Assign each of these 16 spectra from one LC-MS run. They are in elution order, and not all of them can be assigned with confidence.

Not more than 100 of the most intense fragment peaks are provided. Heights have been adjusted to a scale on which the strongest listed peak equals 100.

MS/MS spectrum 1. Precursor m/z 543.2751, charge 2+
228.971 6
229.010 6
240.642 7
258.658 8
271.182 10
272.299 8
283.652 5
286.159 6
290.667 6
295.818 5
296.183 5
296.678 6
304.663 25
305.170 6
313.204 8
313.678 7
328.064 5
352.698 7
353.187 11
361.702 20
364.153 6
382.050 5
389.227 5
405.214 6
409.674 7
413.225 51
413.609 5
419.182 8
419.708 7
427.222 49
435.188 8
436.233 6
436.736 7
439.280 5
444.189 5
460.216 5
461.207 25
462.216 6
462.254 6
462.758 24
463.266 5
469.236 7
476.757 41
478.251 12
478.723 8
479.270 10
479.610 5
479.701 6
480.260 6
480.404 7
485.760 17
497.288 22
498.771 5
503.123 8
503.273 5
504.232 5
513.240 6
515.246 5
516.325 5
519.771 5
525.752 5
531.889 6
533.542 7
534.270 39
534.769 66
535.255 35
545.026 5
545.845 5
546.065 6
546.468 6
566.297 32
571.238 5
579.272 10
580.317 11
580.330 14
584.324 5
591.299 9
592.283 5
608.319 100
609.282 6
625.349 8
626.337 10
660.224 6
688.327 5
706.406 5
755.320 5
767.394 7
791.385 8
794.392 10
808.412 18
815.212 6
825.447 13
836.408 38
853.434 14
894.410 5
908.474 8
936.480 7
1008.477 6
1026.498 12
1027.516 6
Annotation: 364.153 (y3 +MVD), 461.207 (y4 +P), 313.204 (b2 +RR), 497.288 (b4 +PS), 625.349 (b5 +Q), 361.702 (b6²⁺ +P), 853.434 (b7 +M), 427.222 (b7²⁺), 476.757 (b8²⁺ +V), 571.238 (y5-H2O), 755.320 (y7-H2O), 296.183 (b2-NH3), 479.270 (b4-H2O), 480.260 (b4-NH3), 608.319 (b5-NH3), 304.663 (b5-NH3²⁺), 352.698 (b6-H2O²⁺), 353.187 (b6-NH3²⁺), 836.408 (b7-NH3), 825.447 (a7), 534.270 (p-H2O²⁺), 534.769 (p-NH3²⁺), 444.189 (internal SQPM)
Candidates:
1. RRPSQPMVD: 98%
PTMs: none
Calculated mass: 1084.5448 Da
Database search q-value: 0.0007
Observed mass: 1084.536 Da

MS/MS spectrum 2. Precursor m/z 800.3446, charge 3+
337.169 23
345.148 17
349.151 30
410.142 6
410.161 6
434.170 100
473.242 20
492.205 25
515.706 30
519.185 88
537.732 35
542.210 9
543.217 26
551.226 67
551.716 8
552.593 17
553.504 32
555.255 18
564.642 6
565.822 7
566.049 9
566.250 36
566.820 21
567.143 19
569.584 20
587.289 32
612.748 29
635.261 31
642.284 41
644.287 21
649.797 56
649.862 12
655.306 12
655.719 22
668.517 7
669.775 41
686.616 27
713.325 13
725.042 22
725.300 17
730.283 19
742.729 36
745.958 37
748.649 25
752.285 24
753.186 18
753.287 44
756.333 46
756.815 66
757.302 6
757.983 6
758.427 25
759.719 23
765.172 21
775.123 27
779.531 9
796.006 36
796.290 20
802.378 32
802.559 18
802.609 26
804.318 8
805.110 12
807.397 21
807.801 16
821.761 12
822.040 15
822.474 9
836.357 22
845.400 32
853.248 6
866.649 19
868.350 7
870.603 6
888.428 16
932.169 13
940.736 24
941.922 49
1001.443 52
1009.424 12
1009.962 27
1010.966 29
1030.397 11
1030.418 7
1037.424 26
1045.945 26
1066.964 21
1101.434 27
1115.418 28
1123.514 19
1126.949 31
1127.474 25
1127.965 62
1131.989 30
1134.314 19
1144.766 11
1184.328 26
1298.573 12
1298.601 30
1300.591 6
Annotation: 473.242 (y3 +YYK), 587.289 (y4 +N), 644.287 (y5 +G), 1298.601 (y11), 649.797 (y11²⁺), 1066.964 (y18²⁺), 519.185 (b4), 753.287 (b6 +PH), 434.170 (b7²⁺ +N), 1030.418 (b8 +Y), 515.706 (b8²⁺), 1101.434 (b9 +A), 551.226 (b9²⁺), 635.261 (b11²⁺ +PA), 756.815 (b13²⁺ +NE), 1126.949 (b19²⁺), 542.210 (b9-H2O²⁺)
Candidates:
1. HEDHPHNYAPANEKN(deam)GNYYK: 25%
2. HEDHPHNYAPANEKNGN(deam)YYK: 5%
Observed mass: 2398.012 Da

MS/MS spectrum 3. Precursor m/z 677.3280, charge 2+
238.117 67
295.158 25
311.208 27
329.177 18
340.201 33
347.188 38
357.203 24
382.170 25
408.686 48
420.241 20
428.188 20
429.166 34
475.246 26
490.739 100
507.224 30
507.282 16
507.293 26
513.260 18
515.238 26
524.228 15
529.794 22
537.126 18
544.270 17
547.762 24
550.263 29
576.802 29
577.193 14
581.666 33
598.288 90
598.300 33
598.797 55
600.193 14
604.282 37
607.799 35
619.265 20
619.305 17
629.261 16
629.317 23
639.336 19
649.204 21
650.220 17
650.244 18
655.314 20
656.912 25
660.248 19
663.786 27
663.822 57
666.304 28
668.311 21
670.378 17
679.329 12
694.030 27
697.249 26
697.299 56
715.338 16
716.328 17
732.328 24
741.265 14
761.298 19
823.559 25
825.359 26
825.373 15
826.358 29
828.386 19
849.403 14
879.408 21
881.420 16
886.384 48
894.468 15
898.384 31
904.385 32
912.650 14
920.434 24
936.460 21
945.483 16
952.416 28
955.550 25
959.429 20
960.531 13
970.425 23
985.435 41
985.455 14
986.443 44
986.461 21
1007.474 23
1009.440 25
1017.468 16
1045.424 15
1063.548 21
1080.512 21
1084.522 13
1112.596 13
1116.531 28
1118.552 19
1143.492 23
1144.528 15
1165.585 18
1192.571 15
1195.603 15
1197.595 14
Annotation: 347.188 (y3 +AEK), 475.246 (y4 +Q), 604.282 (y5 +E), 886.384 (y8 +GD(-h2o)Q), 985.455 (y9 +V), 1195.603 (y11 +PI), 598.300 (y11²⁺), 879.408 (b9), 1007.474 (b10 +Q), 329.177 (y3-H2O), 715.338 (y6-NH3), 1080.512 (y10-H2O), 238.117 (b3-H2O), 507.293 (b6-H2O)
Candidates:
1. SAPIVGD(-h2o)QEQAEK: 70%
2. SAPIVGDQE(-h2o)QAEK: 10%
Observed mass: 1352.641 Da

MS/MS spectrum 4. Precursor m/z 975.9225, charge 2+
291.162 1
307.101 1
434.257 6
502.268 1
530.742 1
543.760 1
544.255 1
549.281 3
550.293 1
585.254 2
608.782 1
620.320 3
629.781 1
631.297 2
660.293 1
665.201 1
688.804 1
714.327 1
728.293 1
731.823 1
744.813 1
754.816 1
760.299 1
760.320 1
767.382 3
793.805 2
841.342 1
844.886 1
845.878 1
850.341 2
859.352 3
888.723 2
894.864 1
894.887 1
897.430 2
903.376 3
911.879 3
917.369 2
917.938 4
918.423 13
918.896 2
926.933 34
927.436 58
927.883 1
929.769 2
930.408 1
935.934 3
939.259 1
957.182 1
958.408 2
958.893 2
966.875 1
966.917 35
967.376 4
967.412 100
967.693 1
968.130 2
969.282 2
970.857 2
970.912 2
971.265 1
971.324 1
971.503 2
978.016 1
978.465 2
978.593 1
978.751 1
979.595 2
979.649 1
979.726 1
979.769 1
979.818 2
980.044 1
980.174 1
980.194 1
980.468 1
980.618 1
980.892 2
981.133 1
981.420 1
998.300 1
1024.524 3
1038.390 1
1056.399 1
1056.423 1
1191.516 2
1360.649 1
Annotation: 434.257 (y4), 549.281 (y5 +D), 620.320 (y6 +A), 767.382 (y7 +F), 1024.524 (y9 +KE), 1191.516 (y10 +S(ph)), 911.879 (y15²⁺), 631.297 (b5), 760.320 (b6 +E), 859.352 (b14²⁺), 903.376 (y15-NH3²⁺), 1038.390 (b8-NH3), 793.805 (b13-H2O²⁺), 850.341 (b14-H2O²⁺), 926.933 (p-H3PO4²⁺), 966.917 (p-H2O²⁺), 967.412 (p-NH3²⁺), 927.436 (p-H3PO4²⁺+i)
Candidates:
1. QMSQRES(ph)KEFADSISK: 75%
Observed mass: 1949.830 Da

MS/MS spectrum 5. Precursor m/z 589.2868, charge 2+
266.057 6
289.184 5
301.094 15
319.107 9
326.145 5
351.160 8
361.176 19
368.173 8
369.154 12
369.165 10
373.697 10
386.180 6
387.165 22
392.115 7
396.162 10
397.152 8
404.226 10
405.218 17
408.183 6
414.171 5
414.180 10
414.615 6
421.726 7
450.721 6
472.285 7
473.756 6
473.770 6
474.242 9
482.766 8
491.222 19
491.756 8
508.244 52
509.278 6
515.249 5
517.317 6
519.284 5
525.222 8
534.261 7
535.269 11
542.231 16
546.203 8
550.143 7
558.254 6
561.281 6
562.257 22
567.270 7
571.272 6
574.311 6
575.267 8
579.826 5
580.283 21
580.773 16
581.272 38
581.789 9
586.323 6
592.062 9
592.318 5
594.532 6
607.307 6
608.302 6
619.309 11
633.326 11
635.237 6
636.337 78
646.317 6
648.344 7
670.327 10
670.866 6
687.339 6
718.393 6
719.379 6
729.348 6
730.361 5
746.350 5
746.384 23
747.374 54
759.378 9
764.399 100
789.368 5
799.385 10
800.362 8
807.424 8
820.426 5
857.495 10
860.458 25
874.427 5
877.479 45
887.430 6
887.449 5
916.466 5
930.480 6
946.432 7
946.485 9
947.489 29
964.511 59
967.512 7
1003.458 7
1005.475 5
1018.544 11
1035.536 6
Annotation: -
Candidates: unknown
Observed mass: 1176.559 Da

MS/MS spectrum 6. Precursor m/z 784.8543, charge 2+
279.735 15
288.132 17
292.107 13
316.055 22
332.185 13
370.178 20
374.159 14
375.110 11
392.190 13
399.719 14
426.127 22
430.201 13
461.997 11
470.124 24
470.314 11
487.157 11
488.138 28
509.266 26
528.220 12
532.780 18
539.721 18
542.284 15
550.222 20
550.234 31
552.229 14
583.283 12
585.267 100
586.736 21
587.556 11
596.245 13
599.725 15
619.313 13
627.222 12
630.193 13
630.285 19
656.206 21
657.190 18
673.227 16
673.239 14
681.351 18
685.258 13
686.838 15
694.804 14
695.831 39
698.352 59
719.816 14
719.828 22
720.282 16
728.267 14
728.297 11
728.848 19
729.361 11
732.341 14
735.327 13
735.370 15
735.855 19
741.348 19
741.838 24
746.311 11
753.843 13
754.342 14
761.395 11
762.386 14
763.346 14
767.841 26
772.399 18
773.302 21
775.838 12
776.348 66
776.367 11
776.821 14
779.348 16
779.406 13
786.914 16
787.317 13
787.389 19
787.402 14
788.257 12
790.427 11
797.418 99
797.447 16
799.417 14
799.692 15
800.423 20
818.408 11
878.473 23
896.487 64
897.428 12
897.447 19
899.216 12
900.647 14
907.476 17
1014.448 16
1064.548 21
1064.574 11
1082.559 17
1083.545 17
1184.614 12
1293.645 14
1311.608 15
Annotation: 585.267 (y5), 698.352 (y6 +L), 797.418 (y7 +V), 896.487 (y8 +V), 1082.559 (y9 +W), 1293.645 (y12 +GAT(-h2o)), 487.157 (b5), 673.239 (b6 +W), 374.159 (y3-NH3), 779.406 (y7-H2O), 878.473 (y8-H2O), 1064.548 (y9-H2O), 532.780 (y9-H2O²⁺), 776.348 (p-NH3²⁺)
Candidates:
1. DC(cam)GAT(-h2o)WVVLGHSER: 25%
2. D(-h2o)C(cam)GATWVVLGHSER: 5%
Observed mass: 1567.694 Da

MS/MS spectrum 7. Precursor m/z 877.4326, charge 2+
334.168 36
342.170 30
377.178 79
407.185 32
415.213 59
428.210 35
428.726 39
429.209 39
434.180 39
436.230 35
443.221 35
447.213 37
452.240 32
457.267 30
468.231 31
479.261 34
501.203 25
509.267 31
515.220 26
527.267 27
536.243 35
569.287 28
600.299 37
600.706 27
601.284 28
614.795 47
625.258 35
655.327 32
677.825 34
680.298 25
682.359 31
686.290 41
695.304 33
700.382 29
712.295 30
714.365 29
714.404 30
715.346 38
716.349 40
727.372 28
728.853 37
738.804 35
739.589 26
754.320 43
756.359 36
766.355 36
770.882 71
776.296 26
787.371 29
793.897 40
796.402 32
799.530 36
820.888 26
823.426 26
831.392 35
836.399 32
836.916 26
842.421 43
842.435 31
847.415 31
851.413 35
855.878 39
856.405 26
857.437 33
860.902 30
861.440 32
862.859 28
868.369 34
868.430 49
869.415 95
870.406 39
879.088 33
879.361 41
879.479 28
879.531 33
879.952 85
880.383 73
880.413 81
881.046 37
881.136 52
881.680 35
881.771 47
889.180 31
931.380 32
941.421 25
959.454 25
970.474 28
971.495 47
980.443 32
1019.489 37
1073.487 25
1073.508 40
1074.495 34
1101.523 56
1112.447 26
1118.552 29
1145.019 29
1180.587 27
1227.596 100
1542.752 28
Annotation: 377.178 (y3 +SDR), 601.284 (y5 +Q(-nh3)I), 714.365 (y6 +L), 842.435 (y7 +Q), 1227.596 (y10 +QEQ), 770.882 (y13²⁺ +VDV), 428.210 (b4), 655.327 (y11-NH3²⁺), 509.267 (b5-H2O), 868.430 (p-H2O²⁺)
Candidates:
1. NVVDVQEQQLQ(-nh3)ISDR: 35%
Observed mass: 1752.851 Da

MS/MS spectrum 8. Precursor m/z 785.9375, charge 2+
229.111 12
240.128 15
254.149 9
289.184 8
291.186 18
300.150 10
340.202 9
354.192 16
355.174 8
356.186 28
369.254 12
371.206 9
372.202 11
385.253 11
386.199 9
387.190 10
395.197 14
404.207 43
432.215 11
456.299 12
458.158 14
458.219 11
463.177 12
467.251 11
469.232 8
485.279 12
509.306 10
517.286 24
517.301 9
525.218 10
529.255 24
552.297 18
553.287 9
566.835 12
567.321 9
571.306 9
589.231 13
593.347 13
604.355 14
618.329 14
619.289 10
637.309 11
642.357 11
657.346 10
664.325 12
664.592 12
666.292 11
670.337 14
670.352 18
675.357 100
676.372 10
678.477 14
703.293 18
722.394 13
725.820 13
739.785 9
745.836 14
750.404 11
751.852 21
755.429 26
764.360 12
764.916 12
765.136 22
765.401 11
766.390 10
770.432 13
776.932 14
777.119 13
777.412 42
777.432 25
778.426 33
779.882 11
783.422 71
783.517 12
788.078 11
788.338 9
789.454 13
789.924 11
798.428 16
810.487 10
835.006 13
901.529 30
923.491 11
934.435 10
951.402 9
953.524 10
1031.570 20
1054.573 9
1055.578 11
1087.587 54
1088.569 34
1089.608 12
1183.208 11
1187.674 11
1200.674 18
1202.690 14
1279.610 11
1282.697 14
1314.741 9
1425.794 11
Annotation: 289.184 (y3 +AAK), 404.207 (y4 +N(deam)), 517.301 (y5 +L), 618.329 (y6 +T), 675.357 (y7 +G), 901.529 (y9 +LI), 1087.587 (y11 +GE), 1200.674 (y12 +L), 1314.741 (y13 +N), 371.206 (b3 +KQN), 670.352 (b6 +LGE), 783.422 (b7 +L), 953.524 (b9 +IG), 1054.573 (b10 +T), 1282.697 (b12 +LN(deam)), 386.199 (y4-H2O), 387.190 (y4-NH3), 657.346 (y7-H2O), 770.432 (y8-H2O), 240.128 (b2-NH3), 467.251 (b4-NH3), 766.390 (b7-NH3), 755.429 (a7), 776.932 (p-H2O²⁺), 777.432 (p-NH3²⁺), 300.150 (internal LGE)
Candidates:
1. KQNLGELIGTLN(deam)AAK: 98%
PTMs: deamidation on N12
Calculated mass: 1569.8726 Da
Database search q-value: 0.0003
Observed mass: 1569.860 Da

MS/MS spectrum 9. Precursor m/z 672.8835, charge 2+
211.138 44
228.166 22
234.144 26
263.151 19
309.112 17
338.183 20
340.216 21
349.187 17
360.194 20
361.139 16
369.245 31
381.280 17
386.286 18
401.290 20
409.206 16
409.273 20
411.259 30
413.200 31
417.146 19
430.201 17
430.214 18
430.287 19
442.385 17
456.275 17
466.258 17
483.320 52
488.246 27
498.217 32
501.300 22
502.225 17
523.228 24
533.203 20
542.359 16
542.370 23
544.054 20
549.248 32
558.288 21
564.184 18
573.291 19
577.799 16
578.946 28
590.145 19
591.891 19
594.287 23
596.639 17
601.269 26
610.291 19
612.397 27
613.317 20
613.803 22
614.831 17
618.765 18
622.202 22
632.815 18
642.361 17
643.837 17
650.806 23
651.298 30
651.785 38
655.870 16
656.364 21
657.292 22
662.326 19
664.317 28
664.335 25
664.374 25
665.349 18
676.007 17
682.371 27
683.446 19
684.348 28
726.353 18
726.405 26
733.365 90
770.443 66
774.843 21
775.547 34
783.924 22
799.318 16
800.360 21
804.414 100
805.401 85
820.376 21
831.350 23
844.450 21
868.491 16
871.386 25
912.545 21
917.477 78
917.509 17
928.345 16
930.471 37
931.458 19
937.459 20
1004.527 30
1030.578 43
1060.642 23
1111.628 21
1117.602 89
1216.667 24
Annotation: 234.144 (y2 +SK), 549.248 (y5 +DEA), 662.326 (y6 +I), 733.365 (y7 +A), 804.414 (y8 +A), 917.509 (y9 +L), 1030.578 (y10 +I), 1117.602 (y11 +S), 1216.667 (y12 +V), 228.166 (b2 +KV), 612.397 (b6), 683.446 (b7 +A), 456.275 (b9²⁺ +ID), 1111.628 (b11 +EA), 411.259 (b4-NH3), 664.374 (p-NH3²⁺), 369.245 (internal ILAA)
Candidates:
1. KVSILAAIDEASK: 99%
PTMs: none
Calculated mass: 1343.7660 Da
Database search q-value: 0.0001
Observed mass: 1343.752 Da

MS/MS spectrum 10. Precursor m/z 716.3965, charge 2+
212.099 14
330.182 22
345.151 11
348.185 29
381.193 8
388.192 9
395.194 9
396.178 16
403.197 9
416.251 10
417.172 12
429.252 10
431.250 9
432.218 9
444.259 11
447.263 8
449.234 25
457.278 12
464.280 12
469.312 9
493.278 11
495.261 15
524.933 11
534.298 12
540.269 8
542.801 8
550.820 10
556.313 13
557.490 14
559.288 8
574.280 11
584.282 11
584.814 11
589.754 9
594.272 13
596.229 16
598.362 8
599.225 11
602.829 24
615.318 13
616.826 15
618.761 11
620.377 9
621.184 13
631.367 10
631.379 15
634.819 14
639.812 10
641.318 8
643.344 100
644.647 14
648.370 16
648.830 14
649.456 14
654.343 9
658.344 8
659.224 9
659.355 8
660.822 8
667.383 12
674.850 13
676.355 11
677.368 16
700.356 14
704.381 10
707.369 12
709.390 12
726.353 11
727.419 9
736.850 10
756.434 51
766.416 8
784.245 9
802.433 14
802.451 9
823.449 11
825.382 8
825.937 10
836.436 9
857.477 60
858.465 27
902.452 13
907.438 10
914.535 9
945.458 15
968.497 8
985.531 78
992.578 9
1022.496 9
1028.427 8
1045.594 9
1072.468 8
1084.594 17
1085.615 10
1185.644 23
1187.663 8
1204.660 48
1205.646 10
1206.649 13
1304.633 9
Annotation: 416.251 (y4), 556.313 (y6 +GT(-h2o)), 643.344 (y7 +S), 756.434 (y8 +I), 857.477 (y9 +T), 429.252 (y9²⁺), 985.531 (y10 +Q), 493.278 (y10²⁺), 1084.594 (y11 +V), 542.801 (y11²⁺), 1185.644 (y12 +T), 348.185 (b3 +FVT), 447.263 (b4 +V), 676.355 (b6 +QT), 968.497 (y10-NH3), 534.298 (y11-NH3²⁺), 584.814 (y12-NH3²⁺), 330.182 (b3-H2O), 658.344 (b6-H2O), 858.465 (b8-H2O), 212.099 (internal T(-h2o)GA)
Candidates:
1. FVTVQTISGT(-h2o)GALR: 85%
PTMs: dehydration on T10
Calculated mass: 1430.7882 Da
Observed mass: 1430.778 Da

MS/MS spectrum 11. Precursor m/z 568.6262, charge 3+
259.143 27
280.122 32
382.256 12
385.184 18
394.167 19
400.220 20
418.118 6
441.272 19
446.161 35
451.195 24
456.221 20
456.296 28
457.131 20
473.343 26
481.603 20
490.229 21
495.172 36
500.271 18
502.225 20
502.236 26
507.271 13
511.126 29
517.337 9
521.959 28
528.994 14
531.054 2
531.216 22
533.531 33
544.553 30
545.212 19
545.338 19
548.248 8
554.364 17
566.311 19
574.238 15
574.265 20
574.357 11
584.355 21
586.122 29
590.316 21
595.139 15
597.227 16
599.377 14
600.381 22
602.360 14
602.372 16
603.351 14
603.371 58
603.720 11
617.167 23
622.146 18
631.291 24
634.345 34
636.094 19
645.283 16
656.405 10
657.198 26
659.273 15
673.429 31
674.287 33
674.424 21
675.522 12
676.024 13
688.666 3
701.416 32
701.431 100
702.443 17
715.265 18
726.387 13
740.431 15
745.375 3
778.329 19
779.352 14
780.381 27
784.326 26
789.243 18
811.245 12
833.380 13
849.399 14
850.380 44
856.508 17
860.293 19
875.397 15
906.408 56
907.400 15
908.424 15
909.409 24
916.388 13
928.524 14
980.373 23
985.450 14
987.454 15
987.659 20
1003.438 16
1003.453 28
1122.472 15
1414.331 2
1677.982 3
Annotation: 451.195 (y4), 548.248 (y5 +P), 631.291 (y6 +T(-h2o)), 849.399 (y8 +AF), 906.408 (y9 +G), 1003.453 (y10 +P), 502.236 (y10²⁺), 545.338 (b5), 602.360 (b6 +G), 701.431 (b7 +V), 531.216 (y5-NH3), 985.450 (y10-H2O), 584.355 (b6-H2O)
Candidates:
1. KGVLFGVPGAFT(-h2o)PGC(cam)SK: 90%
PTMs: dehydration on T12 and carbamidomethylation on C15
Calculated mass: 1702.8865 Da
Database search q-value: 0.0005
Observed mass: 1702.857 Da

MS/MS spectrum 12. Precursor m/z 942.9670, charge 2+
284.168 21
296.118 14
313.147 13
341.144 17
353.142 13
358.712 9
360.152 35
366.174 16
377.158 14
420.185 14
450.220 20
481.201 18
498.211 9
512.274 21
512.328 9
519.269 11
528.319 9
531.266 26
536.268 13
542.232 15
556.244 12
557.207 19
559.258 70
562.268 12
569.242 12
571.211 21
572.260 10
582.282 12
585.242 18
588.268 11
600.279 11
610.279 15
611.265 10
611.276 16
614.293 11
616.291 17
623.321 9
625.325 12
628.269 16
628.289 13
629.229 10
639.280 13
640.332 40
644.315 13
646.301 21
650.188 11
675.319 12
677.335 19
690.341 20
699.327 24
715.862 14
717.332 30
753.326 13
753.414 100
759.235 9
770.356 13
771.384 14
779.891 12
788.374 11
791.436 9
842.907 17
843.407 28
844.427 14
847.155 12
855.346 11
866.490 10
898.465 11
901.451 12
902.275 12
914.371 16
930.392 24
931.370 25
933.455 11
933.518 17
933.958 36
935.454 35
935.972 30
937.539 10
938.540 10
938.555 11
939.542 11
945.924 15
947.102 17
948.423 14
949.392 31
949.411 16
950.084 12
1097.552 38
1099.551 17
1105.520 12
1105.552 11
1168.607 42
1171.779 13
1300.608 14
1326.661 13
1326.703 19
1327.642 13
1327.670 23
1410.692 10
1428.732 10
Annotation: 284.168 (y2 +HK), 512.274 (y4 +DL), 640.332 (y5 +Q), 753.414 (y6 +L), 866.490 (y7 +L), 937.539 (y8 +A), 1097.552 (y9 +C(cam)), 1168.607 (y10 +A), 1326.703 (y12 +SA), 842.907 (y15²⁺ +EQT), 559.258 (b5), 646.301 (b6 +S), 717.332 (b7 +A), 788.374 (b8 +A), 948.423 (b9 +C(cam)), 623.321 (y5-NH3), 1410.692 (y13-NH3), 542.232 (b5-NH3), 628.289 (b6-H2O), 699.327 (b7-H2O), 770.356 (b8-H2O), 930.392 (b9-H2O), 931.370 (b9-NH3), 933.958 (p-H2O²⁺), 366.174 (internal DLH), 843.407 (y15²⁺+i), 938.540 (y8+i), 939.542 (y8+2i)
Candidates:
1. SLEQTSAAC(cam)ALLQDLHK: 99%
PTMs: carbamidomethylation on C9
Calculated mass: 1883.9411 Da
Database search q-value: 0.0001
Observed mass: 1883.919 Da

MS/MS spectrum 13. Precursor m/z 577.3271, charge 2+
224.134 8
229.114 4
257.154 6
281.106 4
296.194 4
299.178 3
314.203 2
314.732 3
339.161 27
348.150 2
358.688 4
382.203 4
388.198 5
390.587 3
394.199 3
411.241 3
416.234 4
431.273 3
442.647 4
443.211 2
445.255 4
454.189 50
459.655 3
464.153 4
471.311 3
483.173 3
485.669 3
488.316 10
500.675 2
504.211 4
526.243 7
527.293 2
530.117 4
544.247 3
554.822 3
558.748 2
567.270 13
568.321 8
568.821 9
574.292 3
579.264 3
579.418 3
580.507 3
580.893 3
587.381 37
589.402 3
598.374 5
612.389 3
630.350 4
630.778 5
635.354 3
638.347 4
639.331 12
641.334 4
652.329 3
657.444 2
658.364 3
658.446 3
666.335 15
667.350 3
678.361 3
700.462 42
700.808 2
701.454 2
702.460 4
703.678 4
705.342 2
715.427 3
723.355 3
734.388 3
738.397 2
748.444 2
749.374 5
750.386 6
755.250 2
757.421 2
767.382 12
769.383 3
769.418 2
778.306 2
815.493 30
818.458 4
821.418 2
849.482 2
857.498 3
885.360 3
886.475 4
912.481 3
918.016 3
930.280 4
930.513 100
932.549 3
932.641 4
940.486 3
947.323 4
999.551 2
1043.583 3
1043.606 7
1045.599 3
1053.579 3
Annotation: -
Candidates: unknown
Observed mass: 1152.640 Da

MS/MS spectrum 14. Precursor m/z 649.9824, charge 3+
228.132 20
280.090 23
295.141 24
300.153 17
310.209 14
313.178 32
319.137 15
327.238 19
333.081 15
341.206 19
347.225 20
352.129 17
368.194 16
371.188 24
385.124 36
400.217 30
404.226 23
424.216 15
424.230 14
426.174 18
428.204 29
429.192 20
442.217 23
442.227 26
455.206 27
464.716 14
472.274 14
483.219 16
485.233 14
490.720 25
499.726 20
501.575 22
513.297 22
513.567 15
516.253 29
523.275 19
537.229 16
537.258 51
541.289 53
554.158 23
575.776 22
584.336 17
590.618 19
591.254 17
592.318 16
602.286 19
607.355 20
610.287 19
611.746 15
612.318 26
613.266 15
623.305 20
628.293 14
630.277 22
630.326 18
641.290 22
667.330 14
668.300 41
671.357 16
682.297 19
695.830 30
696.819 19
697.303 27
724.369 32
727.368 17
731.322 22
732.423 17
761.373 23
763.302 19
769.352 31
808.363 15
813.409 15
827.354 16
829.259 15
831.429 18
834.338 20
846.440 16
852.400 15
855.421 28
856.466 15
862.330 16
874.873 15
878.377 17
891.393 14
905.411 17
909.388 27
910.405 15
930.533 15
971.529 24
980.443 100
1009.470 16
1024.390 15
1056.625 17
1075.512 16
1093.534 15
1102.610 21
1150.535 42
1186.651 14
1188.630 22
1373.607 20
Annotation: 537.258 (y5), 668.300 (y6 +M), 769.352 (y7 +T), 909.388 (y9 +S(-h2o)A), 455.206 (y9²⁺), 980.443 (y10 +A), 490.720 (y10²⁺), 1093.534 (y11 +I), 1150.535 (y12 +G), 575.776 (y12²⁺), 228.132 (b2 +VQ), 428.204 (b4 +EA), 541.289 (b5 +I), 855.421 (b8 +QEG), 891.393 (y9-H2O), 1075.512 (y11-H2O), 695.830 (y14-NH3²⁺), 852.400 (y17-NH3²⁺), 523.275 (b5-H2O), 400.217 (a4), 513.297 (a5), 300.153 (internal EGI), 371.188 (internal IQE), 442.227 (internal QEAI)
Candidates:
1. VQEAIQEGIAS(-h2o)ATMFDGAK: 80%
2. VQEAIQEGIASAT(-h2o)MFDGAK: 5%
Observed mass: 1946.925 Da

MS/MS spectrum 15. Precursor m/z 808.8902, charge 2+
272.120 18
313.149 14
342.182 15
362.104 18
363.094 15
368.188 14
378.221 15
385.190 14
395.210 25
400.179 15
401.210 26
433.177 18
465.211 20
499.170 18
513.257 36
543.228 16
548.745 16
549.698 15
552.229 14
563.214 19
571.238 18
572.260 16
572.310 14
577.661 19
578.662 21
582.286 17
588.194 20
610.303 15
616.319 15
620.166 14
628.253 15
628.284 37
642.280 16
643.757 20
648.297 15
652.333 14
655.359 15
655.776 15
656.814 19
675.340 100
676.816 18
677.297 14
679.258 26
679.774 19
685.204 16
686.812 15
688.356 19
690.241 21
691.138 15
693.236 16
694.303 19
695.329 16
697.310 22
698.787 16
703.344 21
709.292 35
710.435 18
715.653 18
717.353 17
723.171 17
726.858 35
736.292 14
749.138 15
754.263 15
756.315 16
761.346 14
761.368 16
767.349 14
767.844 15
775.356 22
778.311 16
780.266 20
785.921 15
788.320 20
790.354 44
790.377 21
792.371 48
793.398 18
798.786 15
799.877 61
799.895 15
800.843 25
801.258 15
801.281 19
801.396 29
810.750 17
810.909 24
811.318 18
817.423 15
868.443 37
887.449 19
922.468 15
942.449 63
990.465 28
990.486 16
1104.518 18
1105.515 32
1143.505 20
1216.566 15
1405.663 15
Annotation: 465.211 (y4), 675.340 (y6 +PI), 790.377 (y7 +D), 990.486 (y9 +SL), 1104.518 (y10 +N), 1405.663 (y13 +TSL), 703.344 (y13²⁺), 313.149 (b3 +PNT), 400.179 (b4 +S), 513.257 (b5 +L), 942.449 (b9), 697.310 (b7-NH3), 799.895 (p-H2O²⁺)
Candidates:
1. PNTSLNSLDPIC(cam)SAK: 99%
PTMs: carbamidomethylation on C12
Calculated mass: 1615.7876 Da
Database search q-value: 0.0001
Observed mass: 1615.766 Da

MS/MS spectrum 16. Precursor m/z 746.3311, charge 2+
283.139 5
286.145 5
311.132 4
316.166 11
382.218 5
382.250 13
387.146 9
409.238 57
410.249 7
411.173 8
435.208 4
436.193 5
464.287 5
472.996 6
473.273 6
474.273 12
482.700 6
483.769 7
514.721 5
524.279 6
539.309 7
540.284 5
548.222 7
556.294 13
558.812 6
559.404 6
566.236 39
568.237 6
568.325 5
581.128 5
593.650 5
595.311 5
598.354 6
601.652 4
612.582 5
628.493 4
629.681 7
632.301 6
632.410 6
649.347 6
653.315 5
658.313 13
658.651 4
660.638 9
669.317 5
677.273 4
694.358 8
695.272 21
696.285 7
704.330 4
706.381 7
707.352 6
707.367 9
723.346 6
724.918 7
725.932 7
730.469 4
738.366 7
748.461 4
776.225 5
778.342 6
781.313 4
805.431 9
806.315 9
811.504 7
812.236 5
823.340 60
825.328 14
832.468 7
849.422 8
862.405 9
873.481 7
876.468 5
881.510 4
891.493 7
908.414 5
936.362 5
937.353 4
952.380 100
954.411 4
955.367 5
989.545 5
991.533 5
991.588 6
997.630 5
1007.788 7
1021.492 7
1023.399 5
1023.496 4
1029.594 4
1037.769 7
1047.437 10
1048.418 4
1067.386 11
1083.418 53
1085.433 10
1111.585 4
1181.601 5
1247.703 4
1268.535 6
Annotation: 435.208 (y3 +MER), 566.236 (y4 +M), 695.272 (y5 +E), 823.340 (y6 +Q), 952.380 (y7 +E), 1083.418 (y8 +M), 409.238 (b4), 540.284 (b5 +M), 669.317 (b6 +E), 286.145 (y2-H2O), 548.222 (y4-H2O), 677.273 (y5-H2O), 806.315 (y6-NH3), 908.414 (b8-H2O), 316.166 (internal ALM), 387.146 (internal EQE)
Candidates:
1. (pyro)-ELALMEQEMMER: 75%
Observed mass: 1490.648 Da

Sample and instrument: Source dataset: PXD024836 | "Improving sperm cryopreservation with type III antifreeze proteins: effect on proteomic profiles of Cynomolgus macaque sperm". Sample details: organism: Macaca fascicularis; material: sperm. Proteolytic enzyme: trypsin. Note that the instrument was timsTOF Pro.